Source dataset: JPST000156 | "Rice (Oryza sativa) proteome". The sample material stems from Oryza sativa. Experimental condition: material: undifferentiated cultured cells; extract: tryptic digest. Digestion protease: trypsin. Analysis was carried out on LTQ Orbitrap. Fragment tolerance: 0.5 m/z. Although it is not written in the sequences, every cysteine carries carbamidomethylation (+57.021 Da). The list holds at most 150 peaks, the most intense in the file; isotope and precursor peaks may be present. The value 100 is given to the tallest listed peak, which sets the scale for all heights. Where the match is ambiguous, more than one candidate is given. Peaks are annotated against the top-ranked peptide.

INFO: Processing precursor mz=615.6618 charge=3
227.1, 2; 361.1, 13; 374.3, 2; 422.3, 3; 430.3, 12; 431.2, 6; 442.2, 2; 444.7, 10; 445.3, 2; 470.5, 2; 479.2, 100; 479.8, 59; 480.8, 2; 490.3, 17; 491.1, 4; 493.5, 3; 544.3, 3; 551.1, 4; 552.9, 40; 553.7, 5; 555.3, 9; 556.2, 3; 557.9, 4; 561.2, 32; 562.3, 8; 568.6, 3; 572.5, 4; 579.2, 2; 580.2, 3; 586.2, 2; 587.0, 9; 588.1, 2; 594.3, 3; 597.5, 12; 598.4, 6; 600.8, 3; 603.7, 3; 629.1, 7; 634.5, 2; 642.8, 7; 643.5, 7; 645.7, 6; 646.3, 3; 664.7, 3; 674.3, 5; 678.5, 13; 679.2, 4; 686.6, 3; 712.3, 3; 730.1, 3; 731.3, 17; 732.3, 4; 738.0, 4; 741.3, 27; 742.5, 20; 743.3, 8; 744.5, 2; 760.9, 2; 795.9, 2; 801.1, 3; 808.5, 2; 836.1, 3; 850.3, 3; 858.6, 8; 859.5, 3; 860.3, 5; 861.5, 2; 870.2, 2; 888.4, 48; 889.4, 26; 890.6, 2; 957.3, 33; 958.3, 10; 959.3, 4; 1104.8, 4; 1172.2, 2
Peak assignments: {"361.1": "y2", "442.2": "b4", "444.7": "b7²⁺", "479.2": "y8²⁺", "490.3": "y3", "491.1": "y3 13C", "552.9": "y9²⁺", "555.3": "b5", "556.2": "b5 13C", "557.9": "b9²⁺", "561.2": "y4", "562.3": "y4 13C", "586.2": "b10²⁺", "642.8": "b11²⁺", "645.7": "y10²⁺", "674.3": "y5", "678.5": "b12²⁺", "731.3": "y6", "732.3": "y6 13C", "741.3": "b6", "860.3": "y7", "861.5": "y7 13C", "888.4": "b7", "889.4": "b7 13C", "957.3": "y8", "958.3": "y8 13C"}
Peptide candidates:
#1 KEIALWFPEGLAEWR (confidence 50%)
#2 KEIALWFPEGIAEWR (confidence 50%)
Precursor neutral mass: 1843.964 Da